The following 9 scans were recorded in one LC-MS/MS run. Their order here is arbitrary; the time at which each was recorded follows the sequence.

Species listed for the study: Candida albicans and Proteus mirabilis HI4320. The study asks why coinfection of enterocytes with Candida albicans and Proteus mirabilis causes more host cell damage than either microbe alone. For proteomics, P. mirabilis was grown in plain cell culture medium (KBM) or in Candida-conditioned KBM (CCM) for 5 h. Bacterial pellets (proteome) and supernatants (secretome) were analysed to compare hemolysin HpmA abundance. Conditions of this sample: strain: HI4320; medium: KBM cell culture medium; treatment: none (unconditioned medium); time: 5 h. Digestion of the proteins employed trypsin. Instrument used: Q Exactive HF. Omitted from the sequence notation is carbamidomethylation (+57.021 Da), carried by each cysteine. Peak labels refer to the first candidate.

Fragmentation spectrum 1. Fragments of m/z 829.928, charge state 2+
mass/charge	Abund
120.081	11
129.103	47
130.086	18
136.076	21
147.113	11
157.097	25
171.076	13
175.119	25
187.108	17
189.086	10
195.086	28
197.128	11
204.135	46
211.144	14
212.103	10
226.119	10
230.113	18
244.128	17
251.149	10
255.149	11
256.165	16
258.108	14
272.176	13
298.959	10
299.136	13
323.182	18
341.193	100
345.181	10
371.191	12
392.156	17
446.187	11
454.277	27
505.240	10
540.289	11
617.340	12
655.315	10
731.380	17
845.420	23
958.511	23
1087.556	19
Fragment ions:
y(1) +K	147.113
y(2) +G	204.135
y(3) +H	341.193
y(4) +I	454.277
y(5) +Y	617.340
y(6) +N	731.380
y(7) +N	845.420
y(8) +I	958.511
y(9) +E	1087.556
b(2) +VG	157.097
b(3) +V	256.165
y(1)-17	130.086
y(2)-17	187.108
y(3)-18	323.182
a(2)	129.103
int. ST-18	171.076
int. ST	189.086
int. HG	195.086
int. TQ-18	212.103
int. GVS-18	226.119
int. TQ	230.113
int. GVS	244.128
int. IH	251.149
int. QE	258.108
int. QEI	371.191
int. NNY	392.156
int. STQE	446.187
int. INNY	505.240
immonium Y	136.076
Sequences that fit: {"VGVSTQEINNYIHGK": "99%"}
tR = 67.5 min

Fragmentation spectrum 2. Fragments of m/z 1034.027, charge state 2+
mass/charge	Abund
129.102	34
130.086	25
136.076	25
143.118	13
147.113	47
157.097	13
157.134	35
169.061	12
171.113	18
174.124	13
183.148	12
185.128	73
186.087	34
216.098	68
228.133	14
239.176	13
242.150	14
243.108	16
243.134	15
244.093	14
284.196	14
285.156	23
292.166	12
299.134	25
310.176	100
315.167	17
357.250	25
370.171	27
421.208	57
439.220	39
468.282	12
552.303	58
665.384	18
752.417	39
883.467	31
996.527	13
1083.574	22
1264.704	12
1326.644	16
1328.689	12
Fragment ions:
y(1) +K	147.113
y(2) +Y	310.176
y(3) +E	439.220
y(4) +I	552.303
y(5) +I	665.384
y(6) +S	752.417
y(7) +M	883.467
y(9) +SL	1083.574
b(2) +LA	185.128
b(3) +V	284.196
y(1)-18	129.102
y(1)-17	130.086
y(2)-18	292.166
y(3)-18	421.208
a(2)	157.134
int. AV-28	143.118
int. VG	157.097
int. AV	171.113
int. GQ	186.087
int. SQ	216.098
int. AVG	228.133
int. QN	243.108
int. IE	243.134
int. NE	244.093
int. VGQ	285.156
immonium Y	136.076
Sequences that fit: {"LAVGQGSQNESLMSIIEYK": "99%"}
tR = 143.9 min

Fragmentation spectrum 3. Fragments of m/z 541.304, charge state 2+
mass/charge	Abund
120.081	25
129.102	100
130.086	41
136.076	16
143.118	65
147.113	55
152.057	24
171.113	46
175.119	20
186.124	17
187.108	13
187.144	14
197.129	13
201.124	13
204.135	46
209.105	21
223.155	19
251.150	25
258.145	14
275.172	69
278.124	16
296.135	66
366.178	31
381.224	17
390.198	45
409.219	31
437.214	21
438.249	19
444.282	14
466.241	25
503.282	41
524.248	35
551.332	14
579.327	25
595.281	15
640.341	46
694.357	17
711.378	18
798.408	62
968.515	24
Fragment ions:
y(1) +K	147.113
y(2) +G	204.135
y(3) +A	275.172
y(4) +D	390.198
y(5) +I	503.282
y(6) +H	640.341
y(7) +A	711.378
y(8) +S	798.408
y(10) +GI	968.515
b(2) +IG	171.113
b(6)	579.327
y(1)-18	129.102
y(1)-17	130.086
y(2)-18	186.124
y(2)-17	187.108
y(3)-17	258.145
y(7)-17	694.357
a(2)	143.118
a(6)	551.332
int. IS	201.124
int. AH	209.105
int. HI-28	223.155
int. HI	251.150
int. SAH-18	278.124
int. SAH	296.135
int. HID	366.178
int. ISAH	409.219
int. AHID	437.214
Sequences that fit: {"IGISAHIDAGK": "99%"}
tR = 32.6 min

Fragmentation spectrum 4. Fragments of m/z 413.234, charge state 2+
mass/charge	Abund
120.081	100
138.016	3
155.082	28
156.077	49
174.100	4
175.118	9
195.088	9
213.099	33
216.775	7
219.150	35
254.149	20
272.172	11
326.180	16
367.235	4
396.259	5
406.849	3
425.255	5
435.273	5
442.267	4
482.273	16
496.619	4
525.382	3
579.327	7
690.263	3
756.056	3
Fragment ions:
y(1) +H	156.077
y(2) +G	213.099
y(3) +L	326.180
y(4) +V	425.255
y(5) +G	482.273
y(6) +P	579.327
y(2)-18	195.088
a(2)	219.150
int. PG	155.082
int. VPG	254.149
int. PGVL	367.235
immonium F	120.081
Sequences that fit: {"FVPGVLGH": "99%"}
tR = 53.4 min

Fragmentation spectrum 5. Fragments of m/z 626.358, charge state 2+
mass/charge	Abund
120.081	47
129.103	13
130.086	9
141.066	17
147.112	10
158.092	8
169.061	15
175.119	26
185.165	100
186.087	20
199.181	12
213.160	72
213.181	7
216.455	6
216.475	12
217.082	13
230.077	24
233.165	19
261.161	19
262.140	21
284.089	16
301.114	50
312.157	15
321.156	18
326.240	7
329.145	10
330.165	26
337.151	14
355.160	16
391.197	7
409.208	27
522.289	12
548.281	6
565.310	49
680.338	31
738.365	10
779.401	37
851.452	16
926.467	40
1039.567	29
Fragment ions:
y(1) +R	175.119
y(4) +NIY	565.310
y(5) +D	680.338
y(6) +V	779.401
y(7) +F	926.467
y(8) +L	1039.567
b(2) +VL	213.160
b(3) +L	326.240
y(1)-17	158.092
y(2)-17	321.156
y(4)-17	548.281
a(2)	185.165
int. DN	230.077
int. LF-28	233.165
int. LF	261.161
int. VDN	329.145
int. NIY	391.197
immonium F	120.081
Sequences that fit: {"VLLFVDNIYR": "99%"}
tR = 136.4 min

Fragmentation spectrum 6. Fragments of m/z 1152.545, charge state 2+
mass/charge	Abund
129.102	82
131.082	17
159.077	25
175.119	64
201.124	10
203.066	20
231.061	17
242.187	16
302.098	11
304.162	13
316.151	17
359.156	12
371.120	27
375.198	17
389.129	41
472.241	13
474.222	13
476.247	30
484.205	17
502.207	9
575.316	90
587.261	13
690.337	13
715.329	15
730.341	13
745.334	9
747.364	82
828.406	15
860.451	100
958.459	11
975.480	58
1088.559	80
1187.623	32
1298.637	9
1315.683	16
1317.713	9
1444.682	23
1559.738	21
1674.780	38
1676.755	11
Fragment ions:
y(1) +R	175.119
y(2) +E	304.162
y(3) +A	375.198
y(4) +T	476.247
y(5) +V	575.316
y(6) +D	690.337
y(7) +G	747.364
y(8) +I	860.451
y(9) +D	975.480
y(10) +L	1088.559
y(11) +V	1187.623
y(12) +Q	1315.683
y(14) +DE	1559.738
y(15) +D	1674.780
b(2) +SA	159.077
b(4) +N[Deamidated]D	389.129
b(5) +I	502.207
b(7) +KD	745.334
y(7)-17	730.341
y(9)-17	958.459
b(4)-18	371.120
b(5)-18	484.205
a(2)	131.082
a(5)	474.222
int. VT	201.124
int. N[Deamidated]D-28	203.066
int. N[Deamidated]D	231.061
int. IK	242.187
int. AN[Deamidated]D	302.098
int. DVT	316.151
int. KDD	359.156
int. N[Deamidated]DIK	472.241
Sequences that fit: {"SAN[Deamidated]DIKDDEQVLDIGDVTAER": "95%"}
tR = 106.4 min

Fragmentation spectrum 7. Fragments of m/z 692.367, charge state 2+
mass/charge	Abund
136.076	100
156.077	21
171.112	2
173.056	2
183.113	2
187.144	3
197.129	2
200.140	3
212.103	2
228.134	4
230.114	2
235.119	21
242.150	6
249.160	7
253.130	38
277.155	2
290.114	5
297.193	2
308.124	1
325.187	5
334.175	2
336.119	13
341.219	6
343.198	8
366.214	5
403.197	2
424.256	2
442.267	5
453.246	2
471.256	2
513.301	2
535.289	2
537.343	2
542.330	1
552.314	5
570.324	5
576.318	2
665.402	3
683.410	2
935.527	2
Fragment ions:
y(1) +H	156.077
y(2) +P	253.130
y(3) +I	366.214
y(9)	935.527
b(2) +GD	173.056
b(3) +Y	336.119
y(2)-18	235.119
y(5)-17	576.318
a(3)	308.124
int. LG	171.112
int. QV-28	200.140
int. GAT-18	212.103
int. QV	228.134
int. GAT	230.114
int. IQ	242.150
int. YL-28	249.160
int. YL	277.155
int. TIQ-18	325.187
int. YLG	334.175
int. IQV	341.219
int. TIQ	343.198
int. TIQV	442.267
immonium Y	136.076
Sequences that fit: {"GDYLGATIQVIPH": "99%"}
tR = 121.8 min

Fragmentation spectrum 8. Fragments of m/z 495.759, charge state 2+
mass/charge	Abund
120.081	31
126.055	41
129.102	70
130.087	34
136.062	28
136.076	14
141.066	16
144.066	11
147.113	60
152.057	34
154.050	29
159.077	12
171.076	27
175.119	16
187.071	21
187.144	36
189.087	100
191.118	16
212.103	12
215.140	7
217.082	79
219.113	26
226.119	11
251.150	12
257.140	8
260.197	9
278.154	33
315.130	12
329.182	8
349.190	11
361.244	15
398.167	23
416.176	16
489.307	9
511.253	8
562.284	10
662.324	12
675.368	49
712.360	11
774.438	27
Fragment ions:
y(1) +K	147.113
y(2) +I	260.197
y(3) +T	361.244
y(4) +Q	489.307
y(6) +GE	675.368
y(7) +V	774.438
b(2) +SE	217.082
y(1)-18	129.102
y(1)-17	130.087
y(6)-18^2	329.182
a(2)	189.087
int. GEQ	315.130
int. GEQT	416.176
Sequences that fit: {"SEVGEQTIK": "99%"}
tR = 19.4 min

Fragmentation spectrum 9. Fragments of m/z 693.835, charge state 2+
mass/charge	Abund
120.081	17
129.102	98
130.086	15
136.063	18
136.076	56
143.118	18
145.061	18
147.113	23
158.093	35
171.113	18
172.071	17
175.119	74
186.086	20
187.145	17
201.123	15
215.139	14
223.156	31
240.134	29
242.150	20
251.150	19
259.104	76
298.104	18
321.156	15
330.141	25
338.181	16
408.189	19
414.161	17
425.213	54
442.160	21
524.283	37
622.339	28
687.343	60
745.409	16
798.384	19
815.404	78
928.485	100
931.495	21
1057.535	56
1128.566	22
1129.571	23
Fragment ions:
y(1) +R	175.119
y(2) +Y	338.181
y(3) +S	425.213
y(4) +V	524.283
y(5) +Y	687.343
y(6) +Q	815.404
y(7) +L	928.485
y(8) +E	1057.535
y(9) +A	1128.566
b(2) +SG	145.061
b(3) +N	259.104
b(4) +A	330.141
y(1)-17	158.093
y(2)-17	321.156
y(3)-17	408.189
y(6)-17	798.384
b(5)-17	442.160
int. GN	172.071
int. NA	186.086
int. LQ	242.150
immonium Y	136.076
y(9) isotope	1129.571
Sequences that fit: {"SGNAELQYVSYR": "99%"}
tR = 54.5 min